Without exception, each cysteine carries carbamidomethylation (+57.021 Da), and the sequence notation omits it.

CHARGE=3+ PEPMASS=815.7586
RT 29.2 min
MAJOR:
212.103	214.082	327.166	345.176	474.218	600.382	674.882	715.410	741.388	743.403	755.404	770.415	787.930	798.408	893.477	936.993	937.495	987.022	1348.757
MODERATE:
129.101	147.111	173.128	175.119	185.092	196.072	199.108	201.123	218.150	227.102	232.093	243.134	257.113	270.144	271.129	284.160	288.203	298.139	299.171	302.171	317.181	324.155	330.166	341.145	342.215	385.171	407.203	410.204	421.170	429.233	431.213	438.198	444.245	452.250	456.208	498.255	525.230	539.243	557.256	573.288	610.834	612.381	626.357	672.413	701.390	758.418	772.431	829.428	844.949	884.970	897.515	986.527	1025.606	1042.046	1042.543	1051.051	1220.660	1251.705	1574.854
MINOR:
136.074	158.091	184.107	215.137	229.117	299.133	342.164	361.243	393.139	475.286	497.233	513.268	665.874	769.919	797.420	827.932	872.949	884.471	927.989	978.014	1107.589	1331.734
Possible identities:
1. (carb)-TSLEVSPNPEPPEKPVRTPEAK | 99%
Molecular formula: C106H173N29O37; Calculated mass: 2444.2547 Da; Mass error: -0.3 ppm; Matched intensity: 61%; Cleavages seen: 15 of 21; Protein: Bridging integrator 2 (BIN2, Q9UBW5); Observed mass: 2444.254 Da; Order not fixed by the main ion series: T1-S2, P9-E10, P12-E13, P15-V16, R17-T18, P19-E20
Ions assigned: 674.882: y12^2 | 1348.757: y12 | 893.477: y16^2 | 937.495: y17^2 iso1 | 474.218: b4 | 345.176: b3 | 936.993: y17^2 | 787.930: y14^2 | 214.082: b2-H2O | 327.166: b3-H2O | 212.103: int. PN | 987.022: y18^2 iso1 | 438.198: int. PNPE | 330.166: y3-NH3 | 897.515: y8 | 986.527: y18^2 | 129.101: y1-H2O | 243.134: int. LE | 1574.854: y14 | 317.181: a3 | 452.250: int. PPEK | 1251.705: y11 | 227.102: int. PE | 201.123: y2-NH3 | 1051.051: y19^2 | 1025.606: y9 | 573.288: b5 | 147.111: y1 | 844.949: y15^2 | 456.208: b4-H2O | 626.357: y11^2 | 884.970: y16-NH3^2 | 232.093: b2 | 1042.543: y19-NH3^2 | 218.150: y2 | 185.092: int. SP | 199.108: int. TP | 284.160: int. VSP | 341.145: int. NPE | 701.390: y6 | 1042.046: y19-H2O^2 | 298.139: int. PEA | 444.245: y4 | 324.155: int. PEP | 429.233: int. SLEV | 184.107: int. PN-CO | 927.989: y17-H2O^2 | 1107.589: y20^2 | 1331.734: y12-NH3 | 978.014: y18-NH3^2 | 299.133: int. SPN | 884.471: y16-H2O^2 | 229.117: int. EV | 665.874: y12-H2O^2 | 215.137: int. LE-CO

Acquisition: Source species: Homo sapiens. Conditions of this sample: clinical group: histologically normal; time: adult; material: natural killer cells; extract: basic reversed-phase peptide fractionation; method: basic reversed-phase fractionation, LTQ Orbitrap Elite; fraction: 17. Protease for the digest: trypsin. Method used for fragmentation: HCD.